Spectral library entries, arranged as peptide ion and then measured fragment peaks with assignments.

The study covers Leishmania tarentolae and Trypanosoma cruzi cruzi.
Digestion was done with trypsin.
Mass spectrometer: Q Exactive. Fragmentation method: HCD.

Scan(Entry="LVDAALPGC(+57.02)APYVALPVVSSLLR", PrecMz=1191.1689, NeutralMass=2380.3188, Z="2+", mass_to_charge=np.array([175.118, 175.265, 185.127, 185.164, 187.071, 199.875, 199.891, 199.987, 200.002, 210.025, 213.160, 222.343, 256.165, 258.108, 286.138, 295.140, 300.350, 315.112, 328.185, 339.163, 341.255, 343.198, 353.215, 357.177, 358.151, 371.191, 386.149, 399.223, 425.238, 425.896, 441.266, 442.266, 456.281, 467.282, 470.260, 484.276, 538.242, 538.323, 555.346, 575.350, 583.344, 646.268, 745.331, 816.378, 870.542, 900.001, 929.461, 983.624, 1054.665, 1153.732, 1316.794, 1413.848, 1484.906, 1485.874, 1644.914, 1651.715, 1701.936, 1702.954, 1798.989, 1912.051, 1913.104]), intensity=np.array([48, 20, 35, 47, 49, 25, 41, 21, 42, 68, 51, 33, 58, 161, 28, 95, 22, 92, 80, 23, 28, 25, 19, 85, 26, 328, 181, 90, 86, 21, 22, 94, 37, 38, 328, 203, 23, 62, 38, 45, 77, 33, 57, 34, 217, 36, 62, 79, 175, 31, 31, 422, 135, 67, 35, 43, 45, 63, 1000, 35, 38]), annotation=["y1", "", "AL internal", "a2", "DA internal", "", "", "", "", "", "b2", "", "AAL internal", "DAA internal", "VDA internal", "", "", "PGC(+57.02) internal", "b3", "", "", "", "", "VDAA internal", "", "DAAL internal", "PGC(+57.02)A internal", "b4", "", "", "", "a5", "", "", "b5", "", "", "", "a6", "y5", "b6", "PGC(+57.02)APY internal", "", "", "y8", "y17^2+", "", "y9", "y10", "y11", "y12", "y13", "", "", "y15", "", "y16", "", "y17", "", ""])
Match probability: 0.99